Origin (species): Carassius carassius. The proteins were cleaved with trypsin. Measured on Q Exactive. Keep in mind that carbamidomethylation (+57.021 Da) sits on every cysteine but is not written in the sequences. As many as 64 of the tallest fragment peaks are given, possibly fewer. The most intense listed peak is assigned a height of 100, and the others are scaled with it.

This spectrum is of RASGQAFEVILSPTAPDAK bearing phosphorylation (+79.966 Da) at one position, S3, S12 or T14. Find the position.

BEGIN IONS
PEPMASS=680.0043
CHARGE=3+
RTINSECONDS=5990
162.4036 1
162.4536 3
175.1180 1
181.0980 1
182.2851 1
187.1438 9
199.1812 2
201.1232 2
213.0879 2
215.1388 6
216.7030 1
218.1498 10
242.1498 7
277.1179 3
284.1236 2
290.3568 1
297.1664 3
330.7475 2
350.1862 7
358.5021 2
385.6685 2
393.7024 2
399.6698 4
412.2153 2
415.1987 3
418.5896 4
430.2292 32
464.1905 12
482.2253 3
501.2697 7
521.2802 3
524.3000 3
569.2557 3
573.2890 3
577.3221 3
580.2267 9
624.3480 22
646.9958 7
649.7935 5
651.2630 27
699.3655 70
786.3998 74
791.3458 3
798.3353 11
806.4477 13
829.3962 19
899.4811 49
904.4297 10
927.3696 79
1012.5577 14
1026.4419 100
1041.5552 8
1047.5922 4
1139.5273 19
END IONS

A fit to y8 at 786.3998, b8 at 927.3696 and b9 at 1026.4419 is obtained with S3 and not with S12. ion(s): y8 at 786.3998, b8 at 927.3696 and b9 at 1026.4419 | fits: S3 | does not fit: T14. S3 is the modified position, so the peptide reads RAS[Phospho]GQAFEVILSPTAPDAK.

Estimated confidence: very high, 99%
Identified fragments:
y2-NH3: 201.1232
int(PD): 213.0879
y2: 218.1498
int(FE): 277.1179
int(APD): 284.1236
b3-H3PO4: 297.1664
y7++: 350.1862
y8++: 393.7024
b7++: 399.6698
y4-H2O: 412.2153
b8-H3PO4++: 415.1987
y4: 430.2292
b8++: 464.1905
int(PTAPD): 482.2253
y5: 501.2697
b10-H3PO4++: 521.2802
b5: 580.2267
b6: 651.2630
y7: 699.3655
y8: 786.3998
b7: 798.3353
b8-H3PO4: 829.3962
y9: 899.4811
b8: 927.3696
y10: 1012.5577
b9: 1026.4419
b10-H3PO4: 1041.5552
b10: 1139.5273